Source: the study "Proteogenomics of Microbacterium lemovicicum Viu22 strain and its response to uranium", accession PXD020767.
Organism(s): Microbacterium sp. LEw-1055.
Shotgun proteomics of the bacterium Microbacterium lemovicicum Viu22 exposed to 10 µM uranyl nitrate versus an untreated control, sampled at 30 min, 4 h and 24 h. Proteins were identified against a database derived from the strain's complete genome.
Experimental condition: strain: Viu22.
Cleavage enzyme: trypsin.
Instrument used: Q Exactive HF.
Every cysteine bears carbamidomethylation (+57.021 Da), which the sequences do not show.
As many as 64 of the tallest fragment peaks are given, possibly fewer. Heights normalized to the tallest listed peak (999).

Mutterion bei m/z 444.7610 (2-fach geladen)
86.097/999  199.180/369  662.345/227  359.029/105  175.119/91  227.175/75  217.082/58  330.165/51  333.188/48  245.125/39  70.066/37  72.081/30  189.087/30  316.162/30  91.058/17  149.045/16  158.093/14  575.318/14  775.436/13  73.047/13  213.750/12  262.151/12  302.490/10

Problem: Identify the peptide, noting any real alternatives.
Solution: LLSEIASR (0.99)

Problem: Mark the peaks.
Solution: 175.119 is y1 | 262.151 is y2 | 333.188 is y3 | 575.318 is y5 | 662.345 is y6 | 775.436 is y7 | 227.175 is b2 | 158.093 is y1-NH3 | 245.125 is y2-NH3 | 316.162 is y3-NH3 | 199.180 is a2 | 189.087 is internal SE-CO | 217.082 is internal SE | 330.165 is internal LSE | 86.097 is immonium L/I

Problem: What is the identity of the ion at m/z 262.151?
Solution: m/z 262.151 is identified as y2, representing the last 2 residues (SR), charge 1+.

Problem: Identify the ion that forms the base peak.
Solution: Peak m/z 86.097 -> immonium L/I: the immonium ion of leucine or isoleucine.

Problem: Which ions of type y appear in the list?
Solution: y1, y2, y3, y5, y6 and y7.